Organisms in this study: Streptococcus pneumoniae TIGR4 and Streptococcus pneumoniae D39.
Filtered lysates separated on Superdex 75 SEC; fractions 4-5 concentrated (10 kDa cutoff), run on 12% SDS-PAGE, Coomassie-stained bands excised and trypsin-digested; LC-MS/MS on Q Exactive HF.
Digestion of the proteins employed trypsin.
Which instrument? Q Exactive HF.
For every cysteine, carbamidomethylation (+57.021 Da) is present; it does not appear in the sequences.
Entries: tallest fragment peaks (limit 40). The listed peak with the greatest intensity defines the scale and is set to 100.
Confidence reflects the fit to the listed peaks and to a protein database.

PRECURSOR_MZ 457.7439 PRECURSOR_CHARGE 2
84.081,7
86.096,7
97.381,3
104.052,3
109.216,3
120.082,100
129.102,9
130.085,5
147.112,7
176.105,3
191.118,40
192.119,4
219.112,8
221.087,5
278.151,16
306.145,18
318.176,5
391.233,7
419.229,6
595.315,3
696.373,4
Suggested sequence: AFTGFLMK, probability 99%
PTMs: none | Formula: C44H67N9O10S | Calculated mass: 913.4732 Da | Share of listed intensity explained: 93% | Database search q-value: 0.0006 | Neutral mass: 913.473 Da
Peak annotations: 120.082 imm(F); 191.118 a2; 306.145 internal FTG; 278.151 y2; 129.102 y1-H2O; 219.112 b2; 86.096 imm(L/I); 147.112 y1; 391.233 y3; 84.081 imm(K-NH3); 419.229 internal TGFL; 130.085 y1-NH3; 696.373 y6; 192.119 a2 iso1; 595.315 y5; 104.052 imm(M)